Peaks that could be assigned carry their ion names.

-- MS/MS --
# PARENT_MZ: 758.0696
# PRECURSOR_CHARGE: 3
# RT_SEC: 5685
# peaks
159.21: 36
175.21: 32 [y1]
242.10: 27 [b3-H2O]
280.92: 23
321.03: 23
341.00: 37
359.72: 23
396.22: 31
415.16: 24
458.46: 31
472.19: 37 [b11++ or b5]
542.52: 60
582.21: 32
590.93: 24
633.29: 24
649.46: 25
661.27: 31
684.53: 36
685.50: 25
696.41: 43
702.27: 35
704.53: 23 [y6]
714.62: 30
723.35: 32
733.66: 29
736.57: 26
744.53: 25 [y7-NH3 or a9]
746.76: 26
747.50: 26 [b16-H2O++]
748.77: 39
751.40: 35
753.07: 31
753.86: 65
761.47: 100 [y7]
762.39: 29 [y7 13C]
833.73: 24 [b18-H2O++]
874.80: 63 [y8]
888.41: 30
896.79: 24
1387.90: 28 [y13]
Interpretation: ASTVIGAATLGAQAWLGDDSVIR
Probability correct: 90%
Precursor error: +0.5 ppm
Cleavages seen: 5 of 22
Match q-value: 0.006
Source protein: Gamma carbonic anhydrase family protein (KEC54_08705, A0A2N9AUV5)
Position in protein: 26-48
Species: Methylorubrum extorquens

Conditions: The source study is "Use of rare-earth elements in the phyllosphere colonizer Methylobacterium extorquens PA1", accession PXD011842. The sample analysed here came from Methylorubrum extorquens PA1. Experimental condition: strain: PA1; material: bacterial cells; setting: in planta (Arabidopsis thaliana phyllosphere). The enzyme used for digestion was trypsin. Fragmentation: HCD; instrument: Orbitrap Fusion. Expect fragment mass errors of up to 0.5 m/z.